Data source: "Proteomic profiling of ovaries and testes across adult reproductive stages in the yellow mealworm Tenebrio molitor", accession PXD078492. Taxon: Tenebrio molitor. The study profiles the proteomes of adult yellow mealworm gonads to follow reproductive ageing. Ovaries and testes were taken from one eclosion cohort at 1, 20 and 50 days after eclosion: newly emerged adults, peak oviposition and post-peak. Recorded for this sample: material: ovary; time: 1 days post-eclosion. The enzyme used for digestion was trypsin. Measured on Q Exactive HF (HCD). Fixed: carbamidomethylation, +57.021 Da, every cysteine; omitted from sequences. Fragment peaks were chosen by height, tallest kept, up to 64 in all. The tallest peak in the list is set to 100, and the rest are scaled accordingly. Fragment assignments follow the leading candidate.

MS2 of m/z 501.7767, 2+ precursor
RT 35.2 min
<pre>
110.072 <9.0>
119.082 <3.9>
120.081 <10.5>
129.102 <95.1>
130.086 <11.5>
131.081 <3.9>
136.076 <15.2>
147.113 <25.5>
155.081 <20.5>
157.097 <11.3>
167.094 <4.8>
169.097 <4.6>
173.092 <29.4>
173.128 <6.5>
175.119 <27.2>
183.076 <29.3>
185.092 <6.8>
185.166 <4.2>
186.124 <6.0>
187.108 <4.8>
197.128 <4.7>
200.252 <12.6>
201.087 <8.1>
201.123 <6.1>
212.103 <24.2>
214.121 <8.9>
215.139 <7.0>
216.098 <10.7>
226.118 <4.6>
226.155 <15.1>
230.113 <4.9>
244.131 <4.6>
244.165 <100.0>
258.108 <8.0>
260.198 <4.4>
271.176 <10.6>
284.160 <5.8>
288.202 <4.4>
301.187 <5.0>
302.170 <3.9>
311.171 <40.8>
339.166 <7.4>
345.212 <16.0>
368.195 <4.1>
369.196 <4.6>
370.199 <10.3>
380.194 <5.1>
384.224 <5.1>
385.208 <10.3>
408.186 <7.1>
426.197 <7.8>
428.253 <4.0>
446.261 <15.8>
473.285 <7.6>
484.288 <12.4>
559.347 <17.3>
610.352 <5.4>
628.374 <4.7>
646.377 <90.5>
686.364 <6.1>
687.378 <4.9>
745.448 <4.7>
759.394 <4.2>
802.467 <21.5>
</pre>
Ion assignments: 129.102 (y1-H2O), 130.086 (y1-NH3), 147.113 (y1), 157.097 (internal GV), 169.097 (internal VS-H2O), 173.092 (a2), 173.128 (internal SL-CO), 183.076 (b2-H2O), 187.108 (internal VS), 197.128 (internal LT-H2O), 201.087 (b2), 201.123 (internal SL), 215.139 (internal LT), 226.118 (internal GVS-H2O), 226.155 (y2-H2O), 230.113 (a3), 244.131 (internal GVS), 244.165 (y2), 258.108 (b3), 284.160 (internal SLT-H2O), 302.170 (internal SLT), 339.166 (b4-H2O), 345.212 (y3), 426.197 (b5-H2O), 428.253 (y4-H2O), 446.261 (y4), 559.347 (y5), 646.377 (y6), 745.448 (y7), 759.394 (b8), 802.467 (y8)
Candidates, best first:
#1 EAGVSLTTPK (confident)
Modified residues: none | Formula: C43H75N11O16 | Theoretical neutral mass: 1001.5393 Da | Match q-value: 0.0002 | Order not shown by the fragments: E1-A2